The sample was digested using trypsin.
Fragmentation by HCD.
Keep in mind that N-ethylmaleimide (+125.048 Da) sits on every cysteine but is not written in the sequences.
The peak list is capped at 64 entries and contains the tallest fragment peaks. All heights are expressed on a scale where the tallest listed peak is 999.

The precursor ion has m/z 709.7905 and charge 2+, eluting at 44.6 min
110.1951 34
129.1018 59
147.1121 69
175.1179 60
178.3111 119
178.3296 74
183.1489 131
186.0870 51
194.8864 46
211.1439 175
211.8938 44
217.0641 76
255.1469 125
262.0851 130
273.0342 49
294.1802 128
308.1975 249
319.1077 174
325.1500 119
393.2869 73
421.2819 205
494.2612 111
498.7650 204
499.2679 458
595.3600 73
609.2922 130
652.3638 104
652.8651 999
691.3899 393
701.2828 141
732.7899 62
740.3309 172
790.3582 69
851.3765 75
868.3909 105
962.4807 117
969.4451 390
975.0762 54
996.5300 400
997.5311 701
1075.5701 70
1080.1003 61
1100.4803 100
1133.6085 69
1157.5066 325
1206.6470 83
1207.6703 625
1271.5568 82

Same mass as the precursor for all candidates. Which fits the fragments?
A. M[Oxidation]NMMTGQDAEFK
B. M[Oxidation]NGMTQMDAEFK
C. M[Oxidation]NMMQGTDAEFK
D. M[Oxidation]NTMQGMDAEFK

Answer: B
In terms of matched b and y ions, the counts are 7 for A, 12 for B, 7 for C and 8 for D.

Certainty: confident, 99%
Ion assignments: 147.1121 -> y1, 294.1802 -> y2, 494.2612 -> y4, 609.2922 -> y5, 740.3309 -> y6, 868.3909 -> y7, 969.4451 -> y8, 1100.4803 -> y9, 1157.5066 -> y10, 1271.5568 -> y11, 262.0851 -> b2, 319.1077 -> b3, 129.1018 -> y1-H2O, 851.3765 -> y7-NH3, 701.2828 -> precursor-NH3++